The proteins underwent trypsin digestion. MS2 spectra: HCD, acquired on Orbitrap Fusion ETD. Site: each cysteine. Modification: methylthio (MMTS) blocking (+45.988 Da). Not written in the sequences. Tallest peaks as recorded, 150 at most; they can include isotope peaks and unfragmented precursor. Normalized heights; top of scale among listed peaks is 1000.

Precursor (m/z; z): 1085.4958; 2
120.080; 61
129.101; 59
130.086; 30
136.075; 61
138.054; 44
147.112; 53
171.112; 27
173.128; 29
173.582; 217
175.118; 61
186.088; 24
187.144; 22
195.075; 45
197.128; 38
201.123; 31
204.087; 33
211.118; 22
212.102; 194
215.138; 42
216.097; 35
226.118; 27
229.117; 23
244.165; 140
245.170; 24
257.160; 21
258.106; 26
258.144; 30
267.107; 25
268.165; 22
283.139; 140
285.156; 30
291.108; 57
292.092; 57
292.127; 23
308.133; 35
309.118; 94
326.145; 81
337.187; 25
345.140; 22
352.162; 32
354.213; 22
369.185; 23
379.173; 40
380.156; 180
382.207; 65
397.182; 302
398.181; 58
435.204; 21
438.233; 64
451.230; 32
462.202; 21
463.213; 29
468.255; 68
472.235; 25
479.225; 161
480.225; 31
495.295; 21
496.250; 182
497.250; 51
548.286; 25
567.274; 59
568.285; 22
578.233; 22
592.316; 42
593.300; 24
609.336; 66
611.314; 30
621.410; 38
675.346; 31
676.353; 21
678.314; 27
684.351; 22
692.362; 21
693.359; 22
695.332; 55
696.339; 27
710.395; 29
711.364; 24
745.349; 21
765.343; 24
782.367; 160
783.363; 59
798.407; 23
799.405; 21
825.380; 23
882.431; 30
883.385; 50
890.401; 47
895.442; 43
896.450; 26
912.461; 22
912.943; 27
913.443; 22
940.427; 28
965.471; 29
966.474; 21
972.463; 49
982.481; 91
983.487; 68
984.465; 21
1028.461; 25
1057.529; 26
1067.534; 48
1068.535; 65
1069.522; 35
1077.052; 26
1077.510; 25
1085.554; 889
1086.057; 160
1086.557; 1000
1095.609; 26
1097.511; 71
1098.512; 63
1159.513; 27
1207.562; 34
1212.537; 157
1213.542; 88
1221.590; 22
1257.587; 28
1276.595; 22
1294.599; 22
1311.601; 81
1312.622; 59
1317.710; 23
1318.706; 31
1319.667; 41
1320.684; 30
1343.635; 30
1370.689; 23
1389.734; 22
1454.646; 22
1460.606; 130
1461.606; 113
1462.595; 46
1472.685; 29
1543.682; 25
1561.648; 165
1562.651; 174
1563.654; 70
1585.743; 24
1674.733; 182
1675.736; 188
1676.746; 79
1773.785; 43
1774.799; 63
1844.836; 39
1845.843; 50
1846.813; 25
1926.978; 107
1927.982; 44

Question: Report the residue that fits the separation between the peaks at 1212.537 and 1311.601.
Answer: The gap equals 99.064 and corresponds to valine (V), which has a residue mass of 99.068.

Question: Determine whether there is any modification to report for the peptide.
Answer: No.

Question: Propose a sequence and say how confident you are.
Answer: NPNAVLTCVDDSLSQEYQK
Confidence: 0.99
Not ruled out: -

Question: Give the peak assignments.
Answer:
y1-H2O 129.101
y1-NH3 130.086
Imm-Y 136.075
y1 147.112
AV internal 171.112
SL-CO internal 173.128
NA internal 186.088
LT-CO internal 187.144
b2-NH3 195.075
LT-H2O internal 197.128
SL internal 201.123
b2 212.102
LT internal 215.138
SQ internal 216.097
y2-H2O 257.160
QE internal 258.106
y2-NH3 258.144
PNA internal 283.139
NAV internal 285.156
YQ internal 292.127
b3-H2O 308.133
b3-NH3 309.118
b3 326.145
SQE internal 345.140
a4 369.185
b4-H2O 379.173
b4-NH3 380.156
PNAV internal 382.207
b4 397.182
y3 438.233
a5 468.255
b5-NH3 479.225
b5-NH3 M+1 480.225
PNAVL internal 495.295
b5 496.250
b5 M+1 497.250
y4 567.274
b6 609.336
y5-NH3 678.314
b7-H2O 692.362
b7-NH3 693.359
y5 695.332
y5 M+1 696.339
y6-NH3 765.343
y6 782.367
y6 M+1 783.363
y7 895.442
y7 M+1 896.450
b9-H2O 940.427
y8 982.481
y8 M+1 983.487
y18 2+ 1028.461
y9 1097.511
y9 M+1 1098.512
y10 1212.537
y10 M+1 1213.542
y11 1311.601
y12 1460.606
y12 M+1 1461.606
y13 1561.648
y13 M+1 1562.651
y13 M+2 1563.654
y14 1674.733
y14 M+1 1675.736
y14 M+2 1676.746
y15 1773.785
y15 M+1 1774.799
y16 1844.836
y16 M+1 1845.843

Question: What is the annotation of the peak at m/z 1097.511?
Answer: The ion y9 gives the peak at m/z 1097.511; it corresponds to the last 9 residues (DSLSQEYQK), charge 1+.

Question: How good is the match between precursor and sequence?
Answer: Using the theoretical m/z of 1085.4932, one obtains an error of +2.4 ppm.

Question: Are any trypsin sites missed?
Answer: No missed sites.

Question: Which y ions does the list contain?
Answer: y1, y3, y4, y5, y6, y7, y8, y9, y10, y11, y12, y13, y14, y15, y16 and y18.